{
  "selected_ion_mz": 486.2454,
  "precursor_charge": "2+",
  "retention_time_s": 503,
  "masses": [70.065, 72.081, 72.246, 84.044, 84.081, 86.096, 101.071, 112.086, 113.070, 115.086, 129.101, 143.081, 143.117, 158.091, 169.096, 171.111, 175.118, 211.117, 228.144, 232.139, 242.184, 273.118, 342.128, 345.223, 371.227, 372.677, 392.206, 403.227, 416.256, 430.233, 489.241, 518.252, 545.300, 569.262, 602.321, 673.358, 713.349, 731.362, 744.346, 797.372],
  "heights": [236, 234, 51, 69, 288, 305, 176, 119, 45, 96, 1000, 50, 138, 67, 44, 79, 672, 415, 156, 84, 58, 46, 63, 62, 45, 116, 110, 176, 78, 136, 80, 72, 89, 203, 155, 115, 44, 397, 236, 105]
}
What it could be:
1) ARPEDIDR: 98%
Mods: none; Precursor error: -7.2 ppm; Intensity explained: 46%; Protein match: 2-isopropylmalate synthase (leuA, A0A0K2G8K3); Protein positions: 76-83; Neutral mass: 970.476 Da; Residues the ladder does not order: A1-R2, P3-E4, I6-D7
What each peak is: {"175.12": "y1", "403.23": "y3", "518.25": "y4", "744.35": "y6", "372.68": "y6++", "228.14": "b2", "569.26": "b5", "797.37": "b7", "158.09": "y1-NH3", "273.12": "y2-NH3", "211.12": "b2-NH3", "342.13": "PED internal", "70.07": "P immonium", "84.04": "E-H2O immonium", "86.10": "L/I immonium", "112.09": "R-NH3 immonium"}
Likely interfering peptide: IKEIQEGR [z=2] - y2 232.14, b2 242.18, b3 371.23, y4 489.24, y5 602.32, y6 731.36

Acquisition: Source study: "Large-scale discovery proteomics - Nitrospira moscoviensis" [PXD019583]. Biological source: Nitrospira moscoviensis. Recorded for this sample: run type: fraction series; strain: M-1; genome: NZ_CP011801.1; material: cells; medium: NOB mineral salts medium with nitrite; setting: membrane bioreactor, steady state; extract: soluble protein fraction, high pH reversed-phase fractionated; fraction: high pH fraction 1. The protease used was trypsin. MS/MS acquired on Q Exactive.